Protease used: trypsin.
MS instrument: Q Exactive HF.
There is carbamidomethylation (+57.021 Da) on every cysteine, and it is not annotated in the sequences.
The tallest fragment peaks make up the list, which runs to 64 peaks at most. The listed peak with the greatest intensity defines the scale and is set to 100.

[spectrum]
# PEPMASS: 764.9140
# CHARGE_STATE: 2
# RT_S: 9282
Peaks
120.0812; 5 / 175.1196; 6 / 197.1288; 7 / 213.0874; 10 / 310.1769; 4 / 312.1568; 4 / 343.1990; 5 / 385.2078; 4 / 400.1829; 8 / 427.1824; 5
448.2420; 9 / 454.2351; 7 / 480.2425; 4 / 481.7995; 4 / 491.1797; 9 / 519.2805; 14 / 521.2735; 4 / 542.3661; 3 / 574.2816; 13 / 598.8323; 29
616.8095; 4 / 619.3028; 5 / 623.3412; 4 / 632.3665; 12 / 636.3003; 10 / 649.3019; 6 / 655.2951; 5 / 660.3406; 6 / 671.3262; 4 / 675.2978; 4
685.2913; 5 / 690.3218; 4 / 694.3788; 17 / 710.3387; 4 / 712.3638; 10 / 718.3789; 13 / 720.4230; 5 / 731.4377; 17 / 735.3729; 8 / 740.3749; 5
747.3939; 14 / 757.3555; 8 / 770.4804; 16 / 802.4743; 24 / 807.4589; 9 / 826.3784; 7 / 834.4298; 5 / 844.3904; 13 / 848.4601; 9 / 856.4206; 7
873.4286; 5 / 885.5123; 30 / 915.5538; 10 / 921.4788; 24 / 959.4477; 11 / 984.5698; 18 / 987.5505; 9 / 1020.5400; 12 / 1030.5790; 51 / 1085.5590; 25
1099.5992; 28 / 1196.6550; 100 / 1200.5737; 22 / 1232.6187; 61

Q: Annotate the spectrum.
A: 448.2420 = y4; 519.2805 = y5 +A; 632.3665 = y6 +L; 731.4377 = y7 +V; 802.4743 = y8 +A; 915.5538 = y9 +L; 1030.5790 = y10 +D; 400.1829 = b4; 710.3387 = b7-NH3

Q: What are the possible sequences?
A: LGNDVDLAVLAAETK
Reliability: near certain

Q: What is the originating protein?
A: Vesicle-fusing ATPase (BN1205_009910, B9PVD8, Toxoplasma gondii), residues 422 to 436.

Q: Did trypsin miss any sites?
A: None present.

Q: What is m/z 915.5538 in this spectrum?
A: The peak at m/z 915.5538 belongs to y9, i.e. the last 9 residues (LAVLAAETK), charge 1+.